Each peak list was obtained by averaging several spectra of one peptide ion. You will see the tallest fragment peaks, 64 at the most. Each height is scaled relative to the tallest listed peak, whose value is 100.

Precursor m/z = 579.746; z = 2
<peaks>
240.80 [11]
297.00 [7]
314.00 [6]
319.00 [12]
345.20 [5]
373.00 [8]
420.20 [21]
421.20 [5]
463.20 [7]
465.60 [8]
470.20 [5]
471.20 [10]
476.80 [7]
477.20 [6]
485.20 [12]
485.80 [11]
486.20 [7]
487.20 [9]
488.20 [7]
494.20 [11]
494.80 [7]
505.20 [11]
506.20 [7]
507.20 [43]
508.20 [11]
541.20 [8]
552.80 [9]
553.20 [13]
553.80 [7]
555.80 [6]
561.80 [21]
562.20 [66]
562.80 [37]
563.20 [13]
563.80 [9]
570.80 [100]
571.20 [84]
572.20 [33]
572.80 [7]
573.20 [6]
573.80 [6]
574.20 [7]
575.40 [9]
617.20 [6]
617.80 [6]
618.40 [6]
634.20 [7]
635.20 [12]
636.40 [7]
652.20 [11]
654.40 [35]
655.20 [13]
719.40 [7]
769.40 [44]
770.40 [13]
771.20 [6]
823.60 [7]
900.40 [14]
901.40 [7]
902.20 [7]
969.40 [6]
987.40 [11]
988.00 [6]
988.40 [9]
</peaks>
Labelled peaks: 420.20 -> y4, 507.20 -> y5, 654.40 -> y6, 769.40 -> y7, 900.40 -> y8, 987.40 -> y9, 494.20 -> y9^2, 505.20 -> b5, 652.20 -> b6, 969.40 -> y9-18, 485.20 -> y9-18^2, 373.00 -> b4-17, 487.20 -> b5-18, 634.20 -> b6-18, 635.20 -> b6-17, 477.20 -> a5, 570.80 -> parent-18^2, 421.20 -> y4 isotope, 508.20 -> y5 isotope, 770.40 -> y7 isotope, 901.40 -> y8 isotope
Putative IDs:
  GNSMDFSTGSR (prob. 99%)
Calculated mass: 1157.4771 Da
Matched intensity: 43%
Stretches of unproven order: G1-N2, T8-R11

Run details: Sampled organism(s): Danio rerio. The technique used to fragment the peptides was CID. Low-resolution MS/MS; allow 0.5 m/z on fragment masses.